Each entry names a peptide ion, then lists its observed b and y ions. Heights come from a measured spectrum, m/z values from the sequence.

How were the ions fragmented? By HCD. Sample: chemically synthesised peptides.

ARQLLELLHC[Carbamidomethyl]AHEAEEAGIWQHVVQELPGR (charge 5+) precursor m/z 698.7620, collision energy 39
mass=798.447, i=1.00, label=y7+
mass=329.193, i=1.00, label=y3+
mass=711.415, i=0.76, label=b6+
mass=699.378, i=0.56, label=y6+
mass=442.277, i=0.55, label=y4+
mass=897.515, i=0.45, label=y8+
mass=1034.574, i=0.37, label=y9+
mass=824.499, i=0.37, label=b7+
mass=469.288, i=0.35, label=b4+
mass=469.295, i=0.35, label=b8++
mass=175.119, i=0.34, label=y1+
mass=937.583, i=0.29, label=b8+
mass=524.609, i=0.28, label=b13+++
mass=571.320, i=0.28, label=y5+
mass=721.888, i=0.27, label=b12++
mass=1015.000, i=0.24, label=b18++
mass=653.358, i=0.23, label=b11++
mass=356.204, i=0.21, label=b3+
mass=356.211, i=0.21, label=b6++
mass=617.840, i=0.21, label=b10++
mass=481.594, i=0.21, label=b12+++
mass=582.372, i=0.20, label=b5+
mass=548.288, i=0.20, label=b14+++
mass=786.409, i=0.18, label=b13++
mass=517.791, i=0.18, label=y9++
mass=537.825, i=0.16, label=b9++
mass=634.316, i=0.16, label=b16+++
mass=591.302, i=0.16, label=b15+++
mass=886.449, i=0.15, label=b15++
mass=821.928, i=0.11, label=b14++
mass=1162.633, i=0.10, label=y10+
mass=950.970, i=0.10, label=b16++
mass=677.002, i=0.09, label=b18+++
mass=1074.642, i=0.09, label=b9+
mass=1348.712, i=0.08, label=y11+
mass=232.140, i=0.08, label=y2+
mass=674.860, i=0.07, label=y11++
mass=1071.542, i=0.07, label=b19++
mass=1305.710, i=0.06, label=b11+
mass=657.995, i=0.06, label=b17+++
mass=986.489, i=0.05, label=b17++
mass=412.753, i=0.04, label=b7++
mass=795.431, i=0.04, label=y14++
mass=165.100, i=0.04, label=y3++
mass=759.912, i=0.04, label=y13++
mass=1234.672, i=0.03, label=b10+
mass=819.409, i=0.02, label=b21+++
mass=235.148, i=0.02, label=b4++
mass=291.690, i=0.02, label=b5++
mass=178.606, i=0.01, label=b3++

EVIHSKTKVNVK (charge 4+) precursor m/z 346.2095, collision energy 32
mass=147.113, i=1.00, label=y1+
mass=459.293, i=0.43, label=y4+
mass=360.224, i=0.33, label=y3+
mass=246.181, i=0.28, label=y2+
mass=230.150, i=0.23, label=y4++
mass=688.435, i=0.18, label=y6+
mass=347.545, i=0.15, label=y9+++
mass=398.222, i=0.14, label=b7++
mass=342.202, i=0.12, label=b3+
mass=587.388, i=0.12, label=y5+
mass=452.285, i=0.09, label=y8++
mass=520.814, i=0.09, label=y9++
mass=240.134, i=0.08, label=b4++

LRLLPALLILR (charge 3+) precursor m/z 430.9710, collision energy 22
mass=514.371, i=1.00, label=y4+
mass=664.450, i=0.94, label=b6+
mass=401.287, i=0.92, label=y3+
mass=777.535, i=0.67, label=b7+
mass=389.271, i=0.29, label=b7++
mass=288.203, i=0.27, label=y2+
mass=496.361, i=0.25, label=b4+
mass=627.455, i=0.24, label=y5+
mass=297.210, i=0.20, label=b5++
mass=257.689, i=0.18, label=y4++
mass=332.729, i=0.17, label=b6++
mass=398.276, i=0.11, label=y7++
mass=314.231, i=0.11, label=y5++
mass=890.619, i=0.10, label=b8+
mass=445.813, i=0.10, label=b8++
mass=698.492, i=0.10, label=y6+
mass=175.119, i=0.06, label=y1+
mass=795.545, i=0.04, label=y7+
mass=248.684, i=0.02, label=b4++
mass=383.277, i=0.02, label=b3+
mass=201.147, i=0.02, label=y3++
mass=502.355, i=0.01, label=b9++

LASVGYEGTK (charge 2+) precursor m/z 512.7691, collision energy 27
mass=840.410, i=1.00, label=y8+
mass=654.309, i=0.64, label=y6+
mass=185.128, i=0.50, label=b2+
mass=911.447, i=0.28, label=y9+
mass=753.378, i=0.17, label=y7+
mass=272.160, i=0.15, label=b3+
mass=147.113, i=0.09, label=y1+
mass=597.288, i=0.07, label=y5+
mass=434.225, i=0.03, label=y4+

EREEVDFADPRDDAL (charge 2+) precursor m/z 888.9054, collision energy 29
mass=686.347, i=1.00, label=y6+
mass=1091.464, i=0.73, label=b9+
mass=758.332, i=0.11, label=b6+
mass=1019.479, i=0.06, label=y9+
mass=787.840, i=0.05, label=b13++
mass=824.384, i=0.02, label=y14++
mass=544.236, i=0.02, label=b4+
mass=976.437, i=0.01, label=b8+
mass=730.326, i=0.01, label=b12++
mass=672.813, i=0.01, label=b11++
mass=286.151, i=0.01, label=b2+

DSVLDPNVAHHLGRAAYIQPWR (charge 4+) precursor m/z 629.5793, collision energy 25
mass=738.727, i=1.00, label=y19+++
mass=662.690, i=0.97, label=y17+++
mass=701.033, i=0.71, label=y18+++
mass=630.340, i=0.56, label=y16+++
mass=771.750, i=0.19, label=y20+++
mass=302.135, i=0.16, label=b3+
mass=203.066, i=0.14, label=b2+
mass=838.450, i=0.07, label=y14++
mass=415.219, i=0.05, label=b4+
mass=734.402, i=0.04, label=y12++
mass=530.246, i=0.03, label=b5+
mass=802.931, i=0.03, label=y13++
mass=993.532, i=0.03, label=y17++
mass=887.984, i=0.02, label=y15++
mass=458.251, i=0.02, label=y3+
mass=609.331, i=0.02, label=y10++
mass=592.325, i=0.02, label=y15+++
mass=175.119, i=0.01, label=y1+
mass=665.873, i=0.01, label=y11++
mass=862.457, i=0.01, label=y6+
mass=559.302, i=0.01, label=y14+++
mass=528.274, i=0.01, label=b15+++
mass=586.310, i=0.01, label=y4+

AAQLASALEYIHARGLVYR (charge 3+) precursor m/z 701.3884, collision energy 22
mass=859.970, i=1.00, label=y15++
mass=824.452, i=0.98, label=y14++
mass=271.140, i=0.85, label=b3+
mass=916.513, i=0.59, label=y16++
mass=384.224, i=0.46, label=b4+
mass=455.261, i=0.45, label=b5+
mass=745.417, i=0.39, label=y12++
mass=780.936, i=0.31, label=y13++
mass=688.875, i=0.20, label=y11++
mass=143.081, i=0.17, label=b2+
mass=486.280, i=0.11, label=y8++
mass=980.542, i=0.11, label=y17++
mass=542.293, i=0.08, label=b6+
mass=175.119, i=0.06, label=y1+
mass=136.074, i=0.05, label=imm(Y)

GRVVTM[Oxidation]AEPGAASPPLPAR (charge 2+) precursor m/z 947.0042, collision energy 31
mass=1033.579, i=1.00, label=y11+
mass=650.398, i=0.33, label=y6+
mass=860.429, i=0.30, label=b8+
mass=175.119, i=0.28, label=y1+
mass=1243.610, i=0.20, label=b13+
mass=343.209, i=0.16, label=y3+
mass=1162.621, i=0.13, label=y12+
mass=879.505, i=0.10, label=y9+
mass=214.130, i=0.10, label=b2+
mass=1233.659, i=0.09, label=y13+
mass=412.267, i=0.08, label=b4+

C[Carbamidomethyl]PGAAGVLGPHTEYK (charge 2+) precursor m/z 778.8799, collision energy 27
mass=1100.573, i=1.00, label=y10+
mass=1171.611, i=0.86, label=y11+
mass=831.400, i=0.81, label=y7+
mass=944.484, i=0.79, label=y8+
mass=386.149, i=0.58, label=b4+
mass=457.186, i=0.52, label=b5+
mass=650.338, i=0.45, label=y13++
mass=613.276, i=0.45, label=b7+
mass=315.112, i=0.42, label=b3+
mass=698.865, i=0.41, label=y14++
mass=726.360, i=0.38, label=b8+
mass=774.378, i=0.26, label=y6+
mass=1299.669, i=0.25, label=y13+
mass=310.176, i=0.24, label=y2+
mass=258.091, i=0.20, label=b2+
mass=705.827, i=0.19, label=b14++
mass=1043.552, i=0.18, label=y9+
mass=1242.648, i=0.15, label=y12+
mass=624.296, i=0.15, label=b13++
mass=1247.584, i=0.15, label=b13+
mass=540.266, i=0.14, label=y4+
mass=514.208, i=0.14, label=b6+
mass=783.382, i=0.10, label=b9+
mass=1017.493, i=0.05, label=b11+
mass=1118.541, i=0.04, label=b12+
mass=439.219, i=0.04, label=y3+
mass=147.113, i=0.03, label=y1+
mass=677.325, i=0.03, label=y5+

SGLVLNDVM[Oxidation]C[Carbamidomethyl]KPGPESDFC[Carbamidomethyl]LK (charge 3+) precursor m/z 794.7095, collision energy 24
mass=1013.458, i=1.00, label=y17++
mass=956.916, i=0.87, label=y16++
mass=258.145, i=0.72, label=b3+
mass=357.213, i=0.48, label=b4+
mass=1062.992, i=0.26, label=y18++
mass=792.846, i=0.24, label=y13++
mass=842.381, i=0.23, label=y14++
mass=1149.525, i=0.23, label=y10+
mass=719.329, i=0.19, label=y12++
mass=470.297, i=0.13, label=b5+
mass=899.894, i=0.13, label=y15++
mass=147.113, i=0.12, label=y1+
mass=575.266, i=0.12, label=y10++
mass=567.296, i=0.07, label=y4+

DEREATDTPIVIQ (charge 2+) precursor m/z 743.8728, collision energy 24
mass=260.160, i=1.00, label=y2+
mass=147.076, i=0.77, label=y1+
mass=1227.585, i=0.63, label=b11+
mass=614.296, i=0.57, label=b11++
mass=564.762, i=0.40, label=b10++
mass=1128.517, i=0.35, label=b10+
mass=1340.669, i=0.25, label=b12+
mass=508.220, i=0.22, label=b9++
mass=918.380, i=0.19, label=b8+
mass=569.366, i=0.16, label=y5+
mass=359.229, i=0.15, label=y3+
mass=670.838, i=0.11, label=b12++
mass=817.332, i=0.06, label=b7+
mass=601.258, i=0.03, label=b5+
mass=459.694, i=0.03, label=b8++
mass=702.305, i=0.02, label=b6+
mass=670.413, i=0.02, label=y6+
mass=401.178, i=0.01, label=b3+
mass=530.221, i=0.01, label=b4+
mass=472.313, i=0.01, label=y4+
mass=886.488, i=0.01, label=y8+
mass=245.077, i=0.01, label=b2+
mass=785.440, i=0.01, label=y7+

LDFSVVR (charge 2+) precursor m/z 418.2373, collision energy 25
mass=607.356, i=1.00, label=y5+
mass=722.383, i=0.60, label=y6+
mass=460.288, i=0.39, label=y4+
mass=229.118, i=0.36, label=b2+
mass=373.256, i=0.14, label=y3+
mass=304.182, i=0.08, label=y5++
mass=274.187, i=0.06, label=y2+
mass=175.119, i=0.05, label=y1+
mass=376.187, i=0.02, label=b3+
mass=463.219, i=0.01, label=b4+
mass=562.287, i=0.01, label=b5+

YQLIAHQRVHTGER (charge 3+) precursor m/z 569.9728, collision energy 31
mass=708.895, i=1.00, label=y12++
mass=652.353, i=0.47, label=y11++
mass=595.810, i=0.41, label=y10++
mass=292.129, i=0.37, label=b2+
mass=181.095, i=0.21, label=y3++
mass=560.292, i=0.16, label=y9++
mass=772.924, i=0.13, label=y13++
mass=405.213, i=0.11, label=b3+
mass=491.762, i=0.06, label=y8++
mass=175.119, i=0.05, label=y1+
mass=427.730, i=0.02, label=b7++
mass=427.733, i=0.02, label=y7++
mass=599.290, i=0.02, label=y5+
mass=698.358, i=0.01, label=y6+
mass=462.231, i=0.01, label=y4+
mass=518.297, i=0.01, label=b4+
mass=767.400, i=0.01, label=b13++
mass=505.780, i=0.01, label=b8++
mass=361.183, i=0.01, label=y3+
mass=726.393, i=0.01, label=b6+
mass=300.148, i=0.01, label=y5++
mass=589.334, i=0.01, label=b5+
mass=555.314, i=0.01, label=b9++

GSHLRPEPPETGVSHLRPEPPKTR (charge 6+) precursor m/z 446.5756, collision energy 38
mass=437.730, i=1.00, label=b8++
mass=389.204, i=0.96, label=b7++
mass=659.373, i=0.61, label=y11++
mass=547.327, i=0.46, label=y9++
mass=598.367, i=0.45, label=y5+
mass=501.314, i=0.38, label=y4+
mass=439.918, i=0.29, label=y11+++
mass=615.857, i=0.25, label=y10++
mass=410.907, i=0.24, label=y10+++
mass=299.687, i=0.24, label=y5++
mass=175.119, i=0.24, label=y1+
mass=777.400, i=0.23, label=b7+
mass=282.120, i=0.20, label=b3+
mass=824.462, i=0.17, label=y7+
mass=551.305, i=0.17, label=b5+
mass=276.167, i=0.17, label=y2+
mass=486.257, i=0.13, label=b9++
mass=490.785, i=0.13, label=y8++
mass=633.346, i=0.13, label=y17+++
mass=491.948, i=0.10, label=y13+++
mass=404.262, i=0.10, label=y3+
mass=420.211, i=0.09, label=b12+++
mass=737.418, i=0.09, label=y13++
mass=324.682, i=0.07, label=b6++
mass=708.907, i=0.06, label=y12++
mass=395.204, i=0.06, label=b4+
mass=550.778, i=0.05, label=b10++
mass=874.453, i=0.05, label=b8+
mass=525.630, i=0.04, label=y14+++
mass=472.941, i=0.04, label=y12+++
mass=648.358, i=0.03, label=b6+
mass=145.061, i=0.03, label=b2+
mass=412.735, i=0.02, label=y7++
mass=727.410, i=0.01, label=y6+
mass=259.805, i=0.01, label=b7+++